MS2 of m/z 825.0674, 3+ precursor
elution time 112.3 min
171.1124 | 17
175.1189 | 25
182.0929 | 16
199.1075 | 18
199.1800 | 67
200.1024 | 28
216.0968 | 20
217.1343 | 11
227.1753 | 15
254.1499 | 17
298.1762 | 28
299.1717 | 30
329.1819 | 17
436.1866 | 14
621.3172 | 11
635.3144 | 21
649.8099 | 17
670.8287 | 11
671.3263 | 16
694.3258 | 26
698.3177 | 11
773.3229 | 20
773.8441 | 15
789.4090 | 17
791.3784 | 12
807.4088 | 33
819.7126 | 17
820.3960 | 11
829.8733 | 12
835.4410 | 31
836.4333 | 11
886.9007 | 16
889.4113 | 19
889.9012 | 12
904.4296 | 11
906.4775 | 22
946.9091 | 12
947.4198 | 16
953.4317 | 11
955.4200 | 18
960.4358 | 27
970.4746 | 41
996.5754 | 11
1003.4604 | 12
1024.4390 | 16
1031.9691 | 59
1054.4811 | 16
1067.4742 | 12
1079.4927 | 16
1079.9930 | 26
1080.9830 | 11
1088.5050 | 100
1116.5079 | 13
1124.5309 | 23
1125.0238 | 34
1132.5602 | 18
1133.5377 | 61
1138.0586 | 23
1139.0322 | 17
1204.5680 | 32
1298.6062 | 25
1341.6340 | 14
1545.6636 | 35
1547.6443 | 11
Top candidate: TPVLGLDVWEHAYYLNYQNR with a sodium ion in place of a proton (+21.982 Da); the site is not settled
Match confidence: probable
Protein match: Superoxide dismutase (BATR1942_10825, A0ABM5LYY9)
Measured neutral mass: 2472.180 Da
Peak assignments: 171.1124: a2, 175.1189: y1, 199.1075: b2, 298.1762: b3, 635.3144: b11^2, 670.8287: b12^2, 671.3263: y10^2, 694.3258: y5, 807.4088: y6, 889.4113: y13^2, 946.9091: y14^2, 970.4746: y7, 1003.4604: y15^2, 1031.9691: y16^2, 1079.9930: y17-NH3^2, 1088.5050: y17^2, 1116.5079: y8-NH3, 1132.5602: b10, 1133.5377: y8, 1138.0586: y18^2, 1204.5680: y9, 1341.6340: y10

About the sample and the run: Species of origin: Bacillus atrophaeus ATCC 9372. The sample: strain: ATCC 9372; material: spores; extract: SDS-PAGE single band, trypsin digest. Enzyme: trypsin. MS used: Q Exactive HF.